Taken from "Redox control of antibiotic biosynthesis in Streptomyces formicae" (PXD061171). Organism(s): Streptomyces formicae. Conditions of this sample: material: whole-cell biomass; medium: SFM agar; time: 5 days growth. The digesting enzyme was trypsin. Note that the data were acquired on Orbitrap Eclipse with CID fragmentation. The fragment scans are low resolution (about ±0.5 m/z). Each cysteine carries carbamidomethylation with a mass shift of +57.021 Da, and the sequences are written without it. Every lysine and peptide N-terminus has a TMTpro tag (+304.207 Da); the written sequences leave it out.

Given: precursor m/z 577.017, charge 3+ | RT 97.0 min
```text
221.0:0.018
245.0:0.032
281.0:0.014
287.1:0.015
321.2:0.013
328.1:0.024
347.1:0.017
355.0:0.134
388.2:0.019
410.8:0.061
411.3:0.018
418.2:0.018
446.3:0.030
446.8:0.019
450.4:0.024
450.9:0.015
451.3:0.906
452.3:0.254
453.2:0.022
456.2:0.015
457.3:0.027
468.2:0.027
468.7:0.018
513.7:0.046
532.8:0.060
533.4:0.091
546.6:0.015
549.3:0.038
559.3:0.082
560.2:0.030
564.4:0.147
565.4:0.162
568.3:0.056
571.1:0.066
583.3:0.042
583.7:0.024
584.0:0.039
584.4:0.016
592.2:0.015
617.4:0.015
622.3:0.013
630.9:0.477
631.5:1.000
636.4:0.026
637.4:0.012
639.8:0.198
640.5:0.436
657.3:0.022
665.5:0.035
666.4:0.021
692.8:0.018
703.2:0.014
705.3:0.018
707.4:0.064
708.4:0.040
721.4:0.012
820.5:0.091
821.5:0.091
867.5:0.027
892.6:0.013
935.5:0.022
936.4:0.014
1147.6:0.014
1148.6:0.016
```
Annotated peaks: 451.3 [y1], 564.4 [y2], 665.5 [y3], 565.4 [b2], 636.4 [b3], 707.4 [b4], 820.5 [b5], 410.8 [b5++], 935.5 [b6], 468.2 [b6++], 532.8 [b7++], 446.3 [y5-H2O++], 639.8 [b9++ or y9++], 571.1 [prec-H2O+++], 637.4 [b3 isotope], 936.4 [b6 isotope]
Best candidate: FLAAIDETIK (very strong, 99%)
Modified residues: only the fixed ones
Share of listed intensity explained: 36%
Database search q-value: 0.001
Order not shown by the fragments: F1-L2